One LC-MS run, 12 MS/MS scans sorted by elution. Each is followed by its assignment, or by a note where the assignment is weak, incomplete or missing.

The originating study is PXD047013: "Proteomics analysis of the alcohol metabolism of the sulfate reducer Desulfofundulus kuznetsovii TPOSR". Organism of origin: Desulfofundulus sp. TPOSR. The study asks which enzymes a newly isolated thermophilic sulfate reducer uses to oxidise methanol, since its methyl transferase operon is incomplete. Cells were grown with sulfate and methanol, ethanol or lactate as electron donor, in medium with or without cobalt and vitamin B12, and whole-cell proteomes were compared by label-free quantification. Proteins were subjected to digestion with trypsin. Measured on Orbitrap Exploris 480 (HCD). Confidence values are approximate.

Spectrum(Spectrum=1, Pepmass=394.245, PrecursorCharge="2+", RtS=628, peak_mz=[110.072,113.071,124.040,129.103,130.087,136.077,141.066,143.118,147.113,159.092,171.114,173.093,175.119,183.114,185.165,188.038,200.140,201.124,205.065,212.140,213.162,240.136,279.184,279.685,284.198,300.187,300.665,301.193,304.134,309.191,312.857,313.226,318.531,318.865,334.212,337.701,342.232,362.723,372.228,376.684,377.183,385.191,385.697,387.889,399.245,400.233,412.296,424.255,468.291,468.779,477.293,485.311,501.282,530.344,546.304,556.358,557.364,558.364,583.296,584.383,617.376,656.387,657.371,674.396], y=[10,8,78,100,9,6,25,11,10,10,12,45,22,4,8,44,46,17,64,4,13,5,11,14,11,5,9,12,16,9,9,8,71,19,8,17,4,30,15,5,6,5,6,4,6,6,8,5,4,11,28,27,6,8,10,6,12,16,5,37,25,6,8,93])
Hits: {"IGSNIRK": "90%"}
Peak assignments: 129.103 is y1-H2O, 130.087 is y1-NH3, 143.118 is a2, 147.113 is y1, 171.114 is b2, 240.136 is b3-H2O, 300.187 is y5-H2O++, 309.191 is y5++, 337.701 is y6++, 530.344 is y4, 617.376 is y5, 656.387 is y6-H2O, 657.371 is y6-NH3, 674.396 is y6

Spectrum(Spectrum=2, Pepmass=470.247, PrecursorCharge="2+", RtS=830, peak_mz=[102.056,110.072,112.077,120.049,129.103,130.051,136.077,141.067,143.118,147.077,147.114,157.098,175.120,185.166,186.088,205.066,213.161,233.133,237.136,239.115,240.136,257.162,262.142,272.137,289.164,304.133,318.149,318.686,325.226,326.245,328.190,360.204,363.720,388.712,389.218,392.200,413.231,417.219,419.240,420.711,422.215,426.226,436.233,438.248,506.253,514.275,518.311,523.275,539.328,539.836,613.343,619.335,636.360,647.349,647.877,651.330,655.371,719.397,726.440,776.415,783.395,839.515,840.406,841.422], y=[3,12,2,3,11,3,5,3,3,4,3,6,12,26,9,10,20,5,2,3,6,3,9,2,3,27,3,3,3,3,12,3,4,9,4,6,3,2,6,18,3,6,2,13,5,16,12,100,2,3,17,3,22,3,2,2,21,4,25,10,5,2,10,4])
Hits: {"VGM[Oxidation]LPHNR": "99%"}
Peak assignments: 110.072 is imm. H, 129.103 is a2, 157.098 is b2, 175.120 is y1, 205.066 is internal GM[Oxidation], 240.136 is b3-CH4SO, 262.142 is y4++, 272.137 is y2-NH3, 289.164 is y2, 304.133 is b3, 318.149 is internal GM[Oxidation]L, 318.686 is y5++, 360.204 is y6-CH4SO++, 388.712 is y7-CH4SO++, 392.200 is y6++, 417.219 is b4, 420.711 is y7++, 426.226 is y3, 438.248 is parent-CH4SO++, 506.253 is y4-NH3, 514.275 is b5, 523.275 is y4, 619.335 is y5-NH3, 636.360 is y5, 651.330 is b6, 719.397 is y6-CH4SO, 776.415 is y7-CH4SO, 783.395 is y6, 840.406 is y7

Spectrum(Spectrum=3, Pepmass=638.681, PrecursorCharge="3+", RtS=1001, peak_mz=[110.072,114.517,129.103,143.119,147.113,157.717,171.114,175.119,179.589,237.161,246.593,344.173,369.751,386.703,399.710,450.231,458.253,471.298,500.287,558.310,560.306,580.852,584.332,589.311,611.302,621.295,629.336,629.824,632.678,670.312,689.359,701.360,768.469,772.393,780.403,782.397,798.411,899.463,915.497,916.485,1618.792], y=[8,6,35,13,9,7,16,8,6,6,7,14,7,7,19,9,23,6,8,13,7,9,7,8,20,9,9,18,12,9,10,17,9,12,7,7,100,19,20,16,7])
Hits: {"VAGVKEIAM[Oxidation]VTPPDREGK isolated at M+1": "90%"}
Peak assignments: 129.103 is y1-H2O, 143.119 is a2, 147.113 is y1, 171.114 is b2, 399.710 is y7++, 450.231 is y8++, 458.253 is b9++, 558.310 is b11++, 701.360 is y6, 768.469 is b8, 780.403 is y7-H2O, 798.411 is y7, 899.463 is y8, 915.497 is b9

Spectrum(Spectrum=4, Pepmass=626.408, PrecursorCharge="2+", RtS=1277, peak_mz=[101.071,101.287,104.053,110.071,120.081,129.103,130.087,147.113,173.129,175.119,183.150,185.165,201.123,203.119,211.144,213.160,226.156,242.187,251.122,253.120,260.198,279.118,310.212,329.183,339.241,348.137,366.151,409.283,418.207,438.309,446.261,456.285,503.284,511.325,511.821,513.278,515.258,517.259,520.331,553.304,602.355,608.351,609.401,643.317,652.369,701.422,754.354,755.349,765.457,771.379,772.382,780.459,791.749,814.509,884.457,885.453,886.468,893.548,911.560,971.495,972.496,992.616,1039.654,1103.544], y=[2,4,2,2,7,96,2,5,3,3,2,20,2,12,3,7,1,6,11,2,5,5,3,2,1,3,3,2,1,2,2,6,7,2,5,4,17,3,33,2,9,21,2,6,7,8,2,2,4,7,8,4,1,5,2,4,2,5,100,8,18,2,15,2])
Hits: {"KPVLLVVNKIE": "80%"}
Peak assignments: 226.156 is b2, 438.309 is b4, 503.284 is y4, 602.355 is y5, 701.422 is y6, 814.509 is y7

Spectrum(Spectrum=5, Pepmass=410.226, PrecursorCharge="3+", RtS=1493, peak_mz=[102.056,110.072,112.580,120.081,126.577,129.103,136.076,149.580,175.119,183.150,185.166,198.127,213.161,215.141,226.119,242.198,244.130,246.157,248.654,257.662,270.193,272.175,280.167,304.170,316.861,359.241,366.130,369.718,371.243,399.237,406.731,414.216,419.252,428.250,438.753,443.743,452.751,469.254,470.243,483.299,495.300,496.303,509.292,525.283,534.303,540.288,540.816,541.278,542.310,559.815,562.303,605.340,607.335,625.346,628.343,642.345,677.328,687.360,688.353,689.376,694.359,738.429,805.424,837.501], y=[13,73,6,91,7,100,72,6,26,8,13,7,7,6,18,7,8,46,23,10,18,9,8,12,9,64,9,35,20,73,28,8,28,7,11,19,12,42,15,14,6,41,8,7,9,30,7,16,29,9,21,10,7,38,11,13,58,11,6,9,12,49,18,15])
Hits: {"KNWLFANT[Dehydrated]PR": "85%"}
Peak assignments: 120.081 is imm. F, 175.119 is y1, 226.119 is b2-NH3, 272.175 is y2, 414.216 is internal NWL, 469.254 is y4, 470.243 is b8-H2O++, 525.283 is b4-NH3, 540.288 is y5, 542.310 is b4, 687.360 is y6, 689.376 is b5

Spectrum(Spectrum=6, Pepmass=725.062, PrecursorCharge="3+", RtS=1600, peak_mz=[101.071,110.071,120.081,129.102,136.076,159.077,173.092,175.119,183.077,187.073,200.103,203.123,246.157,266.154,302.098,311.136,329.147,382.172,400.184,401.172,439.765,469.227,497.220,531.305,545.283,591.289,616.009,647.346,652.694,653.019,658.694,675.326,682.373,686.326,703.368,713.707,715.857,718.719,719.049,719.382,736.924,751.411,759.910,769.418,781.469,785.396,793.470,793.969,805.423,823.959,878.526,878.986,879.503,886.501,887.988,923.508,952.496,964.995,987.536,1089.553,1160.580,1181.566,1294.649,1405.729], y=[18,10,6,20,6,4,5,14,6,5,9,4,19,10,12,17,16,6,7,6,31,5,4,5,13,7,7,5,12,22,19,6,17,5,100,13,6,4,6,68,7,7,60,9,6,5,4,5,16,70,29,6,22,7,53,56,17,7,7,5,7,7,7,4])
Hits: {"GEDVWLHTKDIPGSHVLIR isolated at M+1": "99%"}
Peak assignments: 110.071 is imm. H, 159.077 is a2, 175.119 is y1, 187.073 is b2, 302.098 is b3, 401.172 is b4, 439.765 is y8++, 591.289 is b10++, 715.857 is b13-H2O++, 718.719 is parent-H2O+++, 719.049 is parent-NH3+++, 719.382 is parent-NH3+++ isotope, 736.924 is y13++, 781.469 is y7, 793.470 is y14++, 793.969 is y14++ isotope, 878.526 is y8, 886.501 is y15++, 1181.566 is b10, 1294.649 is b11

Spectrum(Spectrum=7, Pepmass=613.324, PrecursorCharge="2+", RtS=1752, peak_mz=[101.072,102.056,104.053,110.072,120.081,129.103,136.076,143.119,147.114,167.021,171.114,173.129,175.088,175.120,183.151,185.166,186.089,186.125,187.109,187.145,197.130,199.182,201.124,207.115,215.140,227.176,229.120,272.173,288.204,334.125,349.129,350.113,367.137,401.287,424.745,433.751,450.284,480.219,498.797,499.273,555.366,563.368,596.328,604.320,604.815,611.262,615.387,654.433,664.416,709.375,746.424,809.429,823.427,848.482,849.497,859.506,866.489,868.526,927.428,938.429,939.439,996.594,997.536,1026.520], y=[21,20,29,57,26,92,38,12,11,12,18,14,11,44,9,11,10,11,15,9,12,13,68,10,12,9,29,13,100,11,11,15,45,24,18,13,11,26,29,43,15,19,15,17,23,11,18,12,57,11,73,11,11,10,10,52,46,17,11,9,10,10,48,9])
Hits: {"DNHLMLVDLR": "99%"}
Peak assignments: 104.053 is imm. M, 110.072 is imm. H, 175.120 is y1, 288.204 is y2, 349.129 is b3-H2O, 350.113 is b3-NH3, 367.137 is b3, 480.219 is b4, 604.320 is parent-H2O++, 604.815 is parent-NH3++, 611.262 is b5, 615.387 is y5, 746.424 is y6, 823.427 is b7, 859.506 is y7, 938.429 is b8, 939.439 is b8 isotope

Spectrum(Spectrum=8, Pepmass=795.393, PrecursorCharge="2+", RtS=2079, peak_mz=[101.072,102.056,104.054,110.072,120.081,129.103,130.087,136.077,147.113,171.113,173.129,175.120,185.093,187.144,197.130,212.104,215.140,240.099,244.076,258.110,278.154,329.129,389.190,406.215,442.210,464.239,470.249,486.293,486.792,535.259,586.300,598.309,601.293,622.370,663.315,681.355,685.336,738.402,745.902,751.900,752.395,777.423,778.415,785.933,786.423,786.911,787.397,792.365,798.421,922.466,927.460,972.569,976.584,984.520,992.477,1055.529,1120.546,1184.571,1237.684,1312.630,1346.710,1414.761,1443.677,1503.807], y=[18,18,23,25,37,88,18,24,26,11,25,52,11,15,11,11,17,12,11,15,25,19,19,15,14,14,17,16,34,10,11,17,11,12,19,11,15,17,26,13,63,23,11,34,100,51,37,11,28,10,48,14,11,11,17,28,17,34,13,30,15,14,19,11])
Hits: unknown

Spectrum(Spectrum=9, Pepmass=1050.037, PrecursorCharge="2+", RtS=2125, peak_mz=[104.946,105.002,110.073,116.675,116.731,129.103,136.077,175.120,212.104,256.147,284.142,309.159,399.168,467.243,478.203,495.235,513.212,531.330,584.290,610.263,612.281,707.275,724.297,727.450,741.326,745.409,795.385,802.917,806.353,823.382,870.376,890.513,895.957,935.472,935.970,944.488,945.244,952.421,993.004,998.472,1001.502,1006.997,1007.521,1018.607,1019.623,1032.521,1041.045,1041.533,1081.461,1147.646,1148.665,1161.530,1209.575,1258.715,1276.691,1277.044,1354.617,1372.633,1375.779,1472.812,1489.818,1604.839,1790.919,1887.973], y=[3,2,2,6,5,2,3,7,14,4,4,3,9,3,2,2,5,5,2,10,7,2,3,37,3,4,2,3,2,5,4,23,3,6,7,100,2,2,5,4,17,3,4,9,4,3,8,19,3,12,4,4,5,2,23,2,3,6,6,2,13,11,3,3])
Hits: {"PNPWDNVEEKYPVGSIVR": "99%"}
Peak assignments: 136.077 is imm. Y, 175.120 is y1, 212.104 is b2, 256.147 is internal PW-CO, 284.142 is internal PW, 309.159 is b3, 399.168 is internal PWD, 467.243 is a4, 478.203 is b4-NH3, 495.235 is b4, 513.212 is internal NPWD, 531.330 is y5, 610.263 is b5, 612.281 is internal PWDNV, 707.275 is b6-NH3, 724.297 is b6, 727.450 is y7, 741.326 is internal PWDNVE, 745.409 is y13++, 795.385 is a7, 802.917 is y14++, 806.353 is b7-NH3, 823.382 is b7, 890.513 is y8, 895.957 is y15++, 935.472 is y16-H2O++, 935.970 is y16-NH3++, 944.488 is y16++, 952.421 is b8, 993.004 is y17-NH3++, 1001.502 is y17++, 1018.607 is y9, 1041.045 is parent-H2O++, 1041.533 is parent-NH3++, 1081.461 is b9, 1147.646 is y10, 1209.575 is b10, 1276.691 is y11, 1354.617 is b11-H2O, 1372.633 is b11, 1375.779 is y12, 1489.818 is y13, 1604.839 is y14, 1790.919 is y15, 1887.973 is y16

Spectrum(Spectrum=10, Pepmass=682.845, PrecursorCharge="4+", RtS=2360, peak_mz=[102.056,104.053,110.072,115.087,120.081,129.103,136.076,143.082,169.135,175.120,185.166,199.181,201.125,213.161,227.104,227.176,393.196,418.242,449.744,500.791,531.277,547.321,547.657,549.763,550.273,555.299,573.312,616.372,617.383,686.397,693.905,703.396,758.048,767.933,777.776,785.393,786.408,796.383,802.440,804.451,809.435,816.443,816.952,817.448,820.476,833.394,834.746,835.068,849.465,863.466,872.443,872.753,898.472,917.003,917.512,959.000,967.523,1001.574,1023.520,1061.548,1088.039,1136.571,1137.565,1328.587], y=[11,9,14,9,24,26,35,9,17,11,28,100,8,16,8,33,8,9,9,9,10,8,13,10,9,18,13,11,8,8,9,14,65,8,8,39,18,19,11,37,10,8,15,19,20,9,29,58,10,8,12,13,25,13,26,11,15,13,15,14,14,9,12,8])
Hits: {"LLDDPEEEVSR[Methyl]EASLYLAEHATAR": "10%", "LLDDPEEEVSREASLYLAE[Methyl]HATAR": "10%", "LLDDPEEEVSRE[Methyl]ASLYLAEHATAR": "10%", "LLDDPEEE[Methyl]VSREASLYLAEHATAR": "10%"}
Positional isomers that this scan does not fully resolve.
Peak assignments for the first candidate: 102.056 is imm. E, 110.072 is imm. H, 136.076 is imm. Y, 175.120 is y1, 199.181 is a2, 227.176 is b2, 418.242 is y4, 555.299 is y5, 758.048 is y20+++, 796.383 is y21+++, 959.000 is y17++, 1023.520 is y18++, 1088.039 is y19++, 1136.571 is y20++

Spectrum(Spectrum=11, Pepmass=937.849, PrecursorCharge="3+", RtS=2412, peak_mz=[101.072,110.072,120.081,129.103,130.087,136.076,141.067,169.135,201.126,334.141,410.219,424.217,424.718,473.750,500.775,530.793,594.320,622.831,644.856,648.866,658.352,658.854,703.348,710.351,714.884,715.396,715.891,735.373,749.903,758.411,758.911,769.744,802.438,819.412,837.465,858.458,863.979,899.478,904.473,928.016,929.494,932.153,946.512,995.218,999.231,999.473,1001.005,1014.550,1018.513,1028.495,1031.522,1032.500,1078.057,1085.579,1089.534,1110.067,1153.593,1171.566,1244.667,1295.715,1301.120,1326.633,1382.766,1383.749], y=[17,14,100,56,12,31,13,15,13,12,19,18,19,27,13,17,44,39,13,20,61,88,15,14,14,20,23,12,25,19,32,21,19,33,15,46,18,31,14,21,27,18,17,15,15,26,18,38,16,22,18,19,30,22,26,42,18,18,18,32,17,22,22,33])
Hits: {"GYRGLYHVLQGAISPLAGVGPDDLTIK isolated at M+1": "90%"}
Peak assignments: 101.072 is imm. Q, 110.072 is imm. H, 129.103 is y1-H2O, 130.087 is y1-NH3, 136.076 is imm. Y, 424.217 is b7++, 424.718 is b7++ isotope, 473.750 is b8++, 594.320 is b10++, 622.831 is b11++, 658.352 is b12++, 658.854 is b12++ isotope, 710.351 is b6, 714.884 is b13++, 749.903 is b14-NH3++, 758.411 is b14++, 758.911 is b14++ isotope, 858.458 is y8, 1014.550 is y10, 1085.579 is y11, 1244.667 is b11, 1295.715 is y13, 1382.766 is y14

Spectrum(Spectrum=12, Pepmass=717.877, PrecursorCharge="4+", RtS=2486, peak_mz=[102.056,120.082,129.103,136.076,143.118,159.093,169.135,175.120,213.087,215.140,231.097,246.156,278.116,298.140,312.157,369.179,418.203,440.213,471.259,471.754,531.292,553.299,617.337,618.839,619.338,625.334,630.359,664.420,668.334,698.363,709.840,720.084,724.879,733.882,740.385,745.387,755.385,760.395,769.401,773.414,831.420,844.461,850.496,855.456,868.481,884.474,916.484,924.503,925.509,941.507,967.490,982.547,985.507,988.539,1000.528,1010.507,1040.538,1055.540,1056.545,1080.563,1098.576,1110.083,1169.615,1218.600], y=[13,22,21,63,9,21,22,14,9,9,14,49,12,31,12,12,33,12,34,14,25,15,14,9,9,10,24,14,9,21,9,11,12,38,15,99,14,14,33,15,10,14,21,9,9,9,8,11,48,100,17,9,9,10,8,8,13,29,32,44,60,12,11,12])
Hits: {"ETIED[Methyl]LRGGLPAEAALYNPVDVLGDAR": "50%", "ETIEDLR[Methyl]GGLPAEAALYNPVDVLGDAR": "20%", "ETIE[Methyl]DLRGGLPAEAALYNPVDVLGDAR": "20%"}
Positional isomers that this scan does not fully resolve.
Peak assignments for the first candidate: 102.056 is a1, 136.076 is imm. Y, 175.120 is y1, 213.087 is b2-H2O, 215.140 is internal TI, 231.097 is b2, 246.156 is y2, 278.116 is internal YN, 298.140 is internal PAE, 312.157 is internal PVD, 369.179 is internal PAEA, 418.203 is y4, 440.213 is internal PAEAA, 471.259 is y9++, 531.292 is y5, 553.299 is internal PAEAAL, 625.334 is b12-NH3++, 630.359 is y6, 698.363 is b13++, 724.879 is b14-H2O++, 733.882 is b14++, 745.387 is y7, 760.395 is b15-H2O++, 769.401 is b15++, 844.461 is y8, 941.507 is y9, 967.490 is b9-H2O, 985.507 is b9, 1055.540 is y10, 1056.545 is y10 isotope, 1080.563 is b10-H2O, 1098.576 is b10, 1169.615 is b22++, 1218.600 is y11